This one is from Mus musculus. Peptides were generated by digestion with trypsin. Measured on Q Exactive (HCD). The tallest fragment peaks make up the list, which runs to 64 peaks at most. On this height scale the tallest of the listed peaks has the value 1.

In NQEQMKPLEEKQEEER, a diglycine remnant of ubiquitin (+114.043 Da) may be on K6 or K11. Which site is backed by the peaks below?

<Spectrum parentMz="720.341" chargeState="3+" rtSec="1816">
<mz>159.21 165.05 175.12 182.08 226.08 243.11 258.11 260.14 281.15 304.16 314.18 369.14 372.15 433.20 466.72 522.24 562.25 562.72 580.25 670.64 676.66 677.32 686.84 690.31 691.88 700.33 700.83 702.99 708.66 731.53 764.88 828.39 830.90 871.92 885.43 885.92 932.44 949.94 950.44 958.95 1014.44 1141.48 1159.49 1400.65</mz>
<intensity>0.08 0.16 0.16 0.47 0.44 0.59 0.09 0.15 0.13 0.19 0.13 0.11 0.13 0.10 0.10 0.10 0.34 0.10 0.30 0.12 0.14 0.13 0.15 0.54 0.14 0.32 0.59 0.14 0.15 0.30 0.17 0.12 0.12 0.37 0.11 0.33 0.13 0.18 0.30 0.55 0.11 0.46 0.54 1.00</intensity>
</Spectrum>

site: K11 | peptide: NQEQMKPLEEK[GG]QEEER. A modification at K11 accounts for y(10)++ at 700.83, y(6) at 932.44 and y(10) at 1400.65, whereas one at K6 does not.

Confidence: 0.99
Annotation:
y(1)	175.12
b(2)-NH3	226.08
b(2)	243.11
QE internal	258.11
MK internal	260.14
y(2)	304.16
b(3)	372.15
y(3)	433.20
y(6)++	466.72
y(7)-H2O++	522.24
y(4)	562.25
y(5)	690.31
y(10)++	700.83
y(11)++	764.88
y(13)-H2O++	885.43
y(13)-NH3++	885.92
y(6)	932.44
y(14)-H2O++	949.94
y(14)-NH3++	950.44
y(14)++	958.95
y(10)	1400.65